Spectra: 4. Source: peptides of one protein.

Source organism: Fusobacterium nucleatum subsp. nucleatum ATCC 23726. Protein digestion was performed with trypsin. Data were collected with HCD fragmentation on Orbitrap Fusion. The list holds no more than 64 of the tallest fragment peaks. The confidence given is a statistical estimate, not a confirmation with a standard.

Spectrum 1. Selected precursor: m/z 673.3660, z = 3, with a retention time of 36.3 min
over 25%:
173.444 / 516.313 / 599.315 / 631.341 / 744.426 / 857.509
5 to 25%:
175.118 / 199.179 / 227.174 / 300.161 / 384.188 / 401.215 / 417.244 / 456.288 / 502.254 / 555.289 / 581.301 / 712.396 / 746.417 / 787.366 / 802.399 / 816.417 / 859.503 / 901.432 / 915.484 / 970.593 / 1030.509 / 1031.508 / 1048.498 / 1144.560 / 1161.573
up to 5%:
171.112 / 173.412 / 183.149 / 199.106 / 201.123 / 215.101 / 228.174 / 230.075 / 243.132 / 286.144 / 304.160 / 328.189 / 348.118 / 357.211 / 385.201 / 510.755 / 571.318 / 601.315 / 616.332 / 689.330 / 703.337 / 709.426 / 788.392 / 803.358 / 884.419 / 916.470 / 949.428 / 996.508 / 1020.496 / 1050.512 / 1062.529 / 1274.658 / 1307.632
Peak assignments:
- y1, 175.118
- int. VD, 215.101
- b2, 228.174
- int. DN, 230.075
- int. LE, 243.132
- y2, 304.160
- int. IDV, 328.189
- b3, 357.211
- y3, 417.244
- b4, 456.288
- y4, 516.313
- b5, 571.318
- b10++, 581.301
- y5, 631.341
- y6, 744.426
- y7, 857.509
- b8, 901.432
- y8, 970.593
- a9, 1020.496
- b9, 1048.498
- b10-NH3, 1144.560
- b10, 1161.573
- b11, 1274.658
Leading candidate: VKEVDTDNFLLIDVLER
Confidence in the match: confident, 99%
Probable second peptide in the scan: ILELM[Oxidation]EAVDNYIPTPER [z=3] - b2 227.174, y3 401.215, y5 599.315, y6 712.396, b7 816.417, b8 915.484, b9 1030.509

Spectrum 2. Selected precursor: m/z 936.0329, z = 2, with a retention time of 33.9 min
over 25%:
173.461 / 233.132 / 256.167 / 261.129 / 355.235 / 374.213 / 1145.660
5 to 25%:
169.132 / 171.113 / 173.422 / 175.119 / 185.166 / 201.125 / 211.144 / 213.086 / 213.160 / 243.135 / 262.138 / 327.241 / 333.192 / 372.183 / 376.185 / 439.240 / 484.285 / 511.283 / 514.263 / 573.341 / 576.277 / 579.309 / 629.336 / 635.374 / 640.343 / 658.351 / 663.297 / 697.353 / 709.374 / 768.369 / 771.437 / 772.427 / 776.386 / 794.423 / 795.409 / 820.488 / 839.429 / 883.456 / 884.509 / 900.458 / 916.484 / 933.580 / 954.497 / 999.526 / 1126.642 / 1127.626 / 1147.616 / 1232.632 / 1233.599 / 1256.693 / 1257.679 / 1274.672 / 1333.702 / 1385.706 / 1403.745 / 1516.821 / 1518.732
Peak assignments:
- b3, 256.167
- y2, 262.138
- a4, 327.241
- int. GKF, 333.192
- b4, 355.235
- y10++, 573.341
- y11-NH3++, 629.336
- y5, 635.374
- y7, 820.488
- y8, 933.580
- y10-H2O, 1127.626
- y10, 1145.660
- y11-H2O, 1256.693
- y11-NH3, 1257.679
- y12-H2O, 1385.706
- y12, 1403.745
- y13, 1516.821
Leading candidate: AAIVIEEPDLGKFILDK
Confidence in the match: confident, 99%

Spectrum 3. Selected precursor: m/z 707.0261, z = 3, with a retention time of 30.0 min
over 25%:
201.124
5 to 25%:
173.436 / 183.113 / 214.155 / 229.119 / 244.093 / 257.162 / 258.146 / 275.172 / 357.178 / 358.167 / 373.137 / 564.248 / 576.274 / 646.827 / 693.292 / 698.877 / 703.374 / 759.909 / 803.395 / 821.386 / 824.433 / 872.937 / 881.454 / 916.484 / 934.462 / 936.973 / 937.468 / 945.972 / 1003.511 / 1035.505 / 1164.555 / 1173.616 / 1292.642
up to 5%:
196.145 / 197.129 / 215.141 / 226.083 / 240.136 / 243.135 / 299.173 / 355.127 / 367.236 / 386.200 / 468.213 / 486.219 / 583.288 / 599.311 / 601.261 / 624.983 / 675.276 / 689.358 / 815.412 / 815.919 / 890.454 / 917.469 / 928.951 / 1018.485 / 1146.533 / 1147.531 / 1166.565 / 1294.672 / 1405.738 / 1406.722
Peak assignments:
- int. TL-H2O, 197.129
- a2, 201.124
- int. TL, 215.141
- int. EN-H2O, 226.083
- b2, 229.119
- int. LE, 243.135
- int. EN, 244.093
- y2-H2O, 257.162
- y2-NH3, 258.146
- y2, 275.172
- int. ENE-H2O, 355.127
- int. LEN, 357.178
- b3, 358.167
- int. ENE, 373.137
- y3-H2O, 386.200
- int. LENE, 486.219
- y4, 564.248
- y10++, 646.827
- y5-H2O, 675.276
- y5, 693.292
- y11++, 703.374
- y12++, 759.909
- y13-NH3++, 815.919
- y6, 821.386
- y13++, 824.433
- y14-NH3++, 872.937
- y14++, 881.454
- y7, 934.462
- y15-H2O++, 936.973
- y15-NH3++, 937.468
- y15++, 945.972
- y8-NH3, 1018.485
- y8, 1035.505
- y9-H2O, 1146.533
- y9-NH3, 1147.531
- y9, 1164.555
- y10, 1292.642
- y11, 1405.738
Leading candidate: DLENELLKETLKEC[Carbamidomethyl]EQK
Confidence in the match: confident, 99%

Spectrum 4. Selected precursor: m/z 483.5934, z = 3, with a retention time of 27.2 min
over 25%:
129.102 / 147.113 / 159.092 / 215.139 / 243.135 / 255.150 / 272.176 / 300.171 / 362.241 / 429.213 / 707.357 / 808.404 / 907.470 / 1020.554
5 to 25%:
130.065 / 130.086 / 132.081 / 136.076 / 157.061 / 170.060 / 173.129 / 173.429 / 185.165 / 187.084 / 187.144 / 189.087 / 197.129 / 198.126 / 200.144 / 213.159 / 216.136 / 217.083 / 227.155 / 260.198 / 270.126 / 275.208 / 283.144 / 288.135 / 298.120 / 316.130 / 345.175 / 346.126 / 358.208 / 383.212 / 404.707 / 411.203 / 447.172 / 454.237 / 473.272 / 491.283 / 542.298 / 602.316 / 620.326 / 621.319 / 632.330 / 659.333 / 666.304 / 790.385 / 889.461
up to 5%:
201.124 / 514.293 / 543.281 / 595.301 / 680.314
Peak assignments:
- y1-H2O, 129.102
- y1-NH3, 130.086
- y1, 147.113
- imm(W), 159.092
- int. VT-CO, 173.129
- int. LV-CO, 185.165
- int. TS, 189.087
- int. SK-H2O, 198.126
- int. VT, 201.124
- int. LV, 213.159
- a2, 215.139
- int. SK, 216.136
- int. SE, 217.083
- b2, 243.135
- int. WL-CO, 272.176
- y2, 275.208
- int. EW-CO, 288.135
- int. EW-H2O, 298.120
- int. WL, 300.171
- int. EW, 316.130
- y6-H2O++, 345.175
- int. SEE, 346.126
- y3, 362.241
- y7++, 404.707
- b3-H2O, 411.203
- b3, 429.213
- int. TSEE, 447.172
- y8++, 454.237
- y4-H2O, 473.272
- y4, 491.283
- b4, 542.298
- y5-H2O, 602.316
- y5, 620.326
- y11-H2O++, 659.333
- y6, 707.357
- y7, 808.404
- y8-H2O, 889.461
- y8, 907.470
- y9, 1020.554
Leading candidate: IEWLVTSEESKK
Confidence in the match: confident, 99%

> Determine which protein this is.
Uncharacterized protein (HMPREF0397_0003, D5R9W8).

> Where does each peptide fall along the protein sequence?
IEWLVTSEESKK (70-81), VKEVDTDNFLLIDVLER (97-113), DLENELLKETLKECEQK (114-130), AAIVIEEPDLGKFILDK (131-147).

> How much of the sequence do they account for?
19% of the protein: 63 of 329 residues.